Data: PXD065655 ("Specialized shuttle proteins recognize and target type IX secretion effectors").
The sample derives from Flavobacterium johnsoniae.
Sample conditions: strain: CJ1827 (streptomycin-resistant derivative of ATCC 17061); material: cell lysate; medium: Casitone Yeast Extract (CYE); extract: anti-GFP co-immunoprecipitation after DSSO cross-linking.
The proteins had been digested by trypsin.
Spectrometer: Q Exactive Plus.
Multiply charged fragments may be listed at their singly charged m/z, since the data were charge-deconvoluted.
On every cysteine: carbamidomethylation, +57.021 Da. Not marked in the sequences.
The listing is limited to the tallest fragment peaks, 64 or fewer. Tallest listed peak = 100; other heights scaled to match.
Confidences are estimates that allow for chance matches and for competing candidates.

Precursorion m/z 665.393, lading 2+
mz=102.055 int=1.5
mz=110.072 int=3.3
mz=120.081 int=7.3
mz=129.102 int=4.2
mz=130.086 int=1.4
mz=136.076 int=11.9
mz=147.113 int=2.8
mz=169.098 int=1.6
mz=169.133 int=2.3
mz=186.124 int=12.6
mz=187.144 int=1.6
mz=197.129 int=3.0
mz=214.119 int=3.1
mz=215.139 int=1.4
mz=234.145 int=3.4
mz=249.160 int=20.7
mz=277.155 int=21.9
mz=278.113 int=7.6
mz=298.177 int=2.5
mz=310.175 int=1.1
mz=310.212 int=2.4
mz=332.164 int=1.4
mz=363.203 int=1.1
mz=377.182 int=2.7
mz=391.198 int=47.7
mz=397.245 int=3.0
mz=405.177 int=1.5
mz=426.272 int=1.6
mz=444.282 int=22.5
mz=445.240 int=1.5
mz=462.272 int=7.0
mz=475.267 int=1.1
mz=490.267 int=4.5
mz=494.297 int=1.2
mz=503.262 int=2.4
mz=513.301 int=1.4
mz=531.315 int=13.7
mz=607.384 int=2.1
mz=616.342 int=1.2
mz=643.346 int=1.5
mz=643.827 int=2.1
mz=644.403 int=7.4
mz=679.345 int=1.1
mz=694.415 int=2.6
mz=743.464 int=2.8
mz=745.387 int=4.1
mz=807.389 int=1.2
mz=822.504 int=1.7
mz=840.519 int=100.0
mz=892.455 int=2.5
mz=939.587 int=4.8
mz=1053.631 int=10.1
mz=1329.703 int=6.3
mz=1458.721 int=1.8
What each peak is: y1 at 147.113, y2 at 234.145, y4 at 444.282, y5 at 531.315, y6 at 644.403, y7 at 743.464, y8 at 840.519, y9 at 939.587, y10 at 1053.631, b2 at 277.155, b3 at 391.198, b4 at 490.267, y1-H2O at 129.102, y1-NH3 at 130.086, y4-H2O at 426.272, y5-H2O at 513.301, y8-H2O at 822.504, a2 at 249.160, a3 at 363.203, a4 at 462.272, internal VP-CO at 169.133, internal NV-CO at 186.124, internal VP at 197.129, internal NV at 214.119, internal YN at 278.113, internal ISP at 298.177, internal PVI at 310.212, internal YNV at 377.182, internal PVIS at 397.245, internal PVISP at 494.297, internal PVISPL at 607.384, immonium Y at 136.076
Proposed sequence: LYNVPVISPLSK (prob. 99%)
Calculated mass: 1328.7704 Da
Explained intensity: 87%
Bonds covered: 9 of 11
Precursor neutral mass: 1328.771 Da
Residues the ladder does not order: L1-Y2, P9-L10